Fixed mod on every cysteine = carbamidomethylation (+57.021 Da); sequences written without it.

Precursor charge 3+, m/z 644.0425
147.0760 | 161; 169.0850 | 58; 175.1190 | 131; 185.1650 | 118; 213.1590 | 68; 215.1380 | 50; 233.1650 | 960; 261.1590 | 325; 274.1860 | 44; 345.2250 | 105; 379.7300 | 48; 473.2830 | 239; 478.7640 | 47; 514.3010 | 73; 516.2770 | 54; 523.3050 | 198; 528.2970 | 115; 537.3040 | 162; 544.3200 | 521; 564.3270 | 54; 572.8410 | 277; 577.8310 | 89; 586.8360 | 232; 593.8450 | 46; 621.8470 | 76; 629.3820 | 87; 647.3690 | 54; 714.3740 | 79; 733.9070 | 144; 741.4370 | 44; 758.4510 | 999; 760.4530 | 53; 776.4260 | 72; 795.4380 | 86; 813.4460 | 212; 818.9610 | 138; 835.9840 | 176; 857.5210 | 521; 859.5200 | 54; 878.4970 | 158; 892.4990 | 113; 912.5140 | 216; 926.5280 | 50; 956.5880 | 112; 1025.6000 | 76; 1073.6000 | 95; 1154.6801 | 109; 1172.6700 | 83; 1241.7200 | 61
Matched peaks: 175.1190 y1 +R, 274.1860 y2 +V, 345.2250 y3 +A, 473.2830 y4 +Q, 544.3200 y5 +A, 758.4510 y7 +IT, 379.7300 y7^2, 857.5210 y8 +V, 956.5880 y9 +V, 1154.6801 y11 +PT, 1241.7200 y12 +S, 261.1590 b2 +FL, 776.4260 b7, 1073.6000 b10 +PTV, 537.3040 b10^2, 1172.6700 b11 +V, 586.8360 b11^2, 878.4970 b17^2, 478.7640 b9-H2O^2, 528.2970 b10-H2O^2, 577.8310 b11-H2O^2, 233.1650 a2, 185.1650 int. VI-CO, 213.1590 int. VI, 215.1380 int. IT
Sequence: FLGDKKSPTVVITAQAVR (99%)
Mods: none | Formula: C87H148N24O25 | Calculated mass: 1929.1047 Da | Matched intensity: 68% | Residues the ladder does not order: F1-L2, G3-K6, P8-T9, I12-T13

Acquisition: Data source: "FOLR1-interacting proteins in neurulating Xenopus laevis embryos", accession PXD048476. The sample was taken from Xenopus laevis. Cleavage enzyme: trypsin. Data were collected on Q Exactive.